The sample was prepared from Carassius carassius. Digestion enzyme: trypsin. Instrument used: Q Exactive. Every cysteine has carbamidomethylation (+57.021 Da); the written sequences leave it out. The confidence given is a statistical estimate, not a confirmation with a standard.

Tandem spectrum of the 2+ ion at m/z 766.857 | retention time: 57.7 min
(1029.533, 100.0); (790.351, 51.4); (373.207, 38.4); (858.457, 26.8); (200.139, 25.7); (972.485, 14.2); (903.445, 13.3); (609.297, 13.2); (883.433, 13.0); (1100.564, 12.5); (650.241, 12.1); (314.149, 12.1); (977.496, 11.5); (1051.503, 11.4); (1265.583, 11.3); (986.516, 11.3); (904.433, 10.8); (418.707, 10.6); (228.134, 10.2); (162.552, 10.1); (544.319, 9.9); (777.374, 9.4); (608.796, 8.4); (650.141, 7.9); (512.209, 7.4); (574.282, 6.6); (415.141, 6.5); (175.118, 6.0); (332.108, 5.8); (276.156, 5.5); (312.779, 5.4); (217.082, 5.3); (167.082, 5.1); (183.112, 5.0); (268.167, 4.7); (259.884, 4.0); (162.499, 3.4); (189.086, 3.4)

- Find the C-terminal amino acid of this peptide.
  R, arginine.

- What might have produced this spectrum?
  SEDTAGGGWQGALQR
ID confidence: high

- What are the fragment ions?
  - y1, 175.118
- y5, 544.319
- y7, 858.457
- y9, 972.485
- y10, 1029.533
- y11, 1100.564
- b2, 217.082
- b3, 332.108
- b4-H2O, 415.141
- a2, 189.086

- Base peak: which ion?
  The ion y10 accounts for m/z 1029.533: the last 10 residues (GGGWQGALQR), charge 1+.